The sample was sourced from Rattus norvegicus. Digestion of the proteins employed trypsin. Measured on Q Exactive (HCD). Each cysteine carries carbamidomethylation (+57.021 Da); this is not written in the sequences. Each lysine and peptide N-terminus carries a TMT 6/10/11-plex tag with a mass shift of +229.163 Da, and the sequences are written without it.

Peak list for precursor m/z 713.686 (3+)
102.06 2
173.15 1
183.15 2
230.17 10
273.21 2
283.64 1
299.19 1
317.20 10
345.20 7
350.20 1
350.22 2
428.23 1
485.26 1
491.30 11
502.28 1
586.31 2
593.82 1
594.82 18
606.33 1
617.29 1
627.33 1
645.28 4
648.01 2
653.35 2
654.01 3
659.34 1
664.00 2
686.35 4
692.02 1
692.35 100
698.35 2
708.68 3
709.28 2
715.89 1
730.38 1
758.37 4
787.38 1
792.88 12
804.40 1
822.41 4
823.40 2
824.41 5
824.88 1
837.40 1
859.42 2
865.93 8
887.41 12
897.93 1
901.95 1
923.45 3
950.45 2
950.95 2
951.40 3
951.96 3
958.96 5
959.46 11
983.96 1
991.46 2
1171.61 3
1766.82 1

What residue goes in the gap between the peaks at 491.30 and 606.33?
They sit 115.03 apart, and that matches aspartate (D) (residue mass 115.03).

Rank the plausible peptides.
DM[Oxidation]GCLEPLRESDKD
ID confidence: 99%

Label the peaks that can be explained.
[(692.35, "precursor-64^3+"), (594.82, "y8^2+"), (887.41, "b6-64"), (491.30, "y2"), (317.20, "a1"), (230.17, "intact tag"), (865.93, "y13-64^2+"), (345.20, "b1"), (824.41, "y12^2+"), (645.28, "b4-64"), (822.41, "y5"), (758.37, "b5-64"), (1171.61, "y8-17"), (586.31, "y8-17^2+"), (709.28, "b4"), (102.06, "Imm-E"), (698.35, "int. PLRESD"), (804.40, "y5-18"), (824.88, "b12^2+"), (715.89, "y10^2+"), (787.38, "y11-17^2+"), (485.26, "b3-64"), (606.33, "y3"), (659.34, "y9^2+"), (897.93, "y13^2+"), (428.23, "b2-64")]

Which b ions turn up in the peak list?
b1, b4 and b12.